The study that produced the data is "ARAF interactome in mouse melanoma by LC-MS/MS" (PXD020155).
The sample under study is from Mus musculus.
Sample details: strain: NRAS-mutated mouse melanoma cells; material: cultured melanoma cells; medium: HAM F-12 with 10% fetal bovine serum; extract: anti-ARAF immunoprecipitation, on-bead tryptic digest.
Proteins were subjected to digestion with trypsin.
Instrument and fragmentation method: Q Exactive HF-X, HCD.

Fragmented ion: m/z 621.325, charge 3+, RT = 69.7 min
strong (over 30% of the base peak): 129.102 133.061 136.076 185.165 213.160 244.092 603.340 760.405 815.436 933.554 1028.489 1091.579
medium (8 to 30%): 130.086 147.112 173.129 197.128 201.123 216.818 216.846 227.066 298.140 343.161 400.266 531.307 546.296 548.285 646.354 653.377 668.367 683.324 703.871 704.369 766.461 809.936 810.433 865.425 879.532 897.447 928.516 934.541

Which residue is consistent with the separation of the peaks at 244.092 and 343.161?
With a residue mass of 99.068, valine (V) matches the gap of 99.069.

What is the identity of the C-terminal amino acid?
That is lysine (K).

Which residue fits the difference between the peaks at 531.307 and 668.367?
gap=137.060; residue=histidine (H); residue mass=137.059

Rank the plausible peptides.
DQVLDTVYLFHMPRK [0.99]

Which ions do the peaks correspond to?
[(244.09, "b2"), (129.10, "y1-H2O"), (185.17, "VL-CO internal"), (213.16, "VL internal"), (815.44, "y6"), (136.08, "imm(Y)"), (760.41, "y12++"), (1091.58, "y8"), (668.37, "y5"), (400.27, "y3"), (810.43, "y13++ isotope"), (704.37, "y11++ isotope"), (928.52, "y7"), (546.30, "y8++"), (227.07, "b2-NH3"), (703.87, "y11++"), (646.35, "y10++"), (531.31, "y4"), (343.16, "b3"), (147.11, "y1"), (130.09, "y1-NH3"), (809.94, "y13++"), (201.12, "TV internal"), (173.13, "TV-CO internal")]

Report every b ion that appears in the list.
b2 and b3.

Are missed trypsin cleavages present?
The chain stayed uncut after R14, which makes 1.

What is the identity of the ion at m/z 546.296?
The m/z 546.296 peak is y8++, meaning the last 8 residues (YLFHMPRK), charge 2+.

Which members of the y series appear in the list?
y1, y3, y4, y5, y6, y7, y8, y10, y11, y12 and y13.